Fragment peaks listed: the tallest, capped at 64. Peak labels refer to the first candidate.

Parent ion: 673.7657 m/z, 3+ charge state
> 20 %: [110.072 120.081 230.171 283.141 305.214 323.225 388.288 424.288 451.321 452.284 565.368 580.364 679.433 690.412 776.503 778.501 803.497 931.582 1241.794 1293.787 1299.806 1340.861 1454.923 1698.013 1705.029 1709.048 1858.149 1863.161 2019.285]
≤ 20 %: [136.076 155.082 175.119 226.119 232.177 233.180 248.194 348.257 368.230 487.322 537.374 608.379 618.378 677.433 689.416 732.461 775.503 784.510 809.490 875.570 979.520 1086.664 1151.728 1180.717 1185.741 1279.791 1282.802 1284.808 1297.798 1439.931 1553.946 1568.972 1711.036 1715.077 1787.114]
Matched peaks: immonium F (120.081), tag ion (305.214), a1 (424.288), y1 (451.321), b1 (452.284), a2 (537.374), b2 (565.368), y2 (580.364), internal PFK[+304.2071] (677.433), y3 (679.433), y8-H2O 2+ (775.503), internal PFK[+304.2071]V (776.503), y4 (778.501), y8 2+ (784.510), b4 (809.490), internal PFK[+304.2071]VV (875.570), b5 (1241.794), b6 (1340.861), b7 (1439.931), y7 (1454.923), b8 (1568.972), parent (2019.285)
Proposed sequence: [+304.2071]-FLPFK[+304.2071]VVEK[+304.2071]
Confidence: very high
PTMs: a TMTpro tag on the N-terminus, a TMTpro tag on K5 and a TMTpro tag on K9; Theoretical neutral mass: 2018.2750 Da; Cleavages seen: 7 of 8; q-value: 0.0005; Organism: Homo sapiens; Neutral mass: 2018.275 Da

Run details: The sample was taken from Homo sapiens. The study seeks molecular signatures of myocardial recovery (reverse remodeling) after left ventricular assist device support in heart failure. Paired pre- and post-LVAD myocardial samples from responders and non-responders, plus non-failing control hearts, were profiled by RNA-seq and TMT proteomics and phosphoproteomics, with follow-up in rodent cardiomyocytes and engineered heart tissues. Protease: trypsin. The mass spectrometer was Q Exactive HF-X. Fragment peaks have been charge-reduced to 1+ wherever their charge could be determined.